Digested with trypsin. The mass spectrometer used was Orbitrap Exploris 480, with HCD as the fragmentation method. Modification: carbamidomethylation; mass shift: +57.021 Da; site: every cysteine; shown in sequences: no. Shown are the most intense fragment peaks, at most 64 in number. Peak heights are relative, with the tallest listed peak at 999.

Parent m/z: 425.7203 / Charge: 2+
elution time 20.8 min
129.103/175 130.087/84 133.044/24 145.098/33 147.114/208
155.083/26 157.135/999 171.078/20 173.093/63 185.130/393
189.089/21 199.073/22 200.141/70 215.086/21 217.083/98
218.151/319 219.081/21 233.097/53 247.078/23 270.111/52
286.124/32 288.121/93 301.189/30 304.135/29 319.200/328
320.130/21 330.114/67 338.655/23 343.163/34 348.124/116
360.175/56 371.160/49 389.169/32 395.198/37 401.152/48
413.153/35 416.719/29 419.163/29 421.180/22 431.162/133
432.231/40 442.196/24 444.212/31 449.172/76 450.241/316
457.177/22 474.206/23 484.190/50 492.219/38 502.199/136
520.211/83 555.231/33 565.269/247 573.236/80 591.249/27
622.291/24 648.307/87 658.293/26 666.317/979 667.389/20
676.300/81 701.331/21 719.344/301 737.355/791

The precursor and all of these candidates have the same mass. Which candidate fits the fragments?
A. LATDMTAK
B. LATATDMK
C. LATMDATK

Answer: A

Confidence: very high, 99%
Fragment ions:
- 157.135: a2
- 666.317: y6
- 737.355: y7
- 185.130: b2
- 319.200: y3
- 218.151: y2
- 450.241: y4
- 719.344: y7-H2O
- 565.269: y5
- 147.114: y1
- 129.103: y1-H2O
- 348.124: int(TDM)
- 217.083: int(TD)
- 288.121: int(ATD)
- 648.307: y6-H2O
- 130.087: y1-NH3
- 449.172: int(TDMT)
- 200.141: y2-H2O
- 330.114: int(TDM-H2O)
- 173.093: int(AT)
- 360.175: y7-H2O^2
- 233.097: int(MT)
- 270.111: int(ATD-H2O)
- 432.231: y4-H2O
- 145.098: int(AT-CO)
- 286.124: int(MTA-H2O)
- 301.189: y3-H2O
- 419.163: int(ATDM)
- 304.135: int(MTA)
- 416.719: precursor-H2O^2
- 155.083: int(AT-H2O)
- 247.078: int(DM)
- 199.073: int(TD-H2O)
- 189.089: int(TD-CO)
- 215.086: int(MT-H2O)
- 219.081: int(DM-CO)